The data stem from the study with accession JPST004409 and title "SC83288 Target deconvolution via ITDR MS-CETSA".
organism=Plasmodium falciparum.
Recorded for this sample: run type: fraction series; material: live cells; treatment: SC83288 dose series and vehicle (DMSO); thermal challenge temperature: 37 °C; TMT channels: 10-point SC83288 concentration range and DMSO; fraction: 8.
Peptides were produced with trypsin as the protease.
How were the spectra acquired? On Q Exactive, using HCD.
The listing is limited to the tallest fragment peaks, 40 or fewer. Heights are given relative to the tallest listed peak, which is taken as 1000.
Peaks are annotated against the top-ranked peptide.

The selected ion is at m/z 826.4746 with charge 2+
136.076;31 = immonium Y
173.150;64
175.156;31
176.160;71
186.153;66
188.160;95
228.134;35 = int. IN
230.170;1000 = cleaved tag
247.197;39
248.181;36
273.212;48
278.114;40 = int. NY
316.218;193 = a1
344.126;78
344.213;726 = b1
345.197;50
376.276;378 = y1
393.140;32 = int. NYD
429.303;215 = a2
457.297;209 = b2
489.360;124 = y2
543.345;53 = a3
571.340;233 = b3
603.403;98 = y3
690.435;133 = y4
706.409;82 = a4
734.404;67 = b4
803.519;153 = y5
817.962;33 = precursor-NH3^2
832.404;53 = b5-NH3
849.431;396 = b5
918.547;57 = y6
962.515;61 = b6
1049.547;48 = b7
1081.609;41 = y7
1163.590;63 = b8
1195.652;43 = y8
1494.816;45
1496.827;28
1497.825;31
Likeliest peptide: (+229.16)-NINYDLSNLK(+229.16)
Match confidence: 0.99
Mods: a TMT 6/10/11-plex tag on the N-terminus and a TMT 6/10/11-plex tag on K10
Formula: C68[13C]8H124N16[15N]2O22
Calculated monoisotopic mass: 1650.9347 Da
Intensity explained: 87%
Cleavages seen: 9 of 9
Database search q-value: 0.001
Organism: Plasmodium falciparum
Measured neutral mass: 1650.935 Da
Residues the ladder does not order: none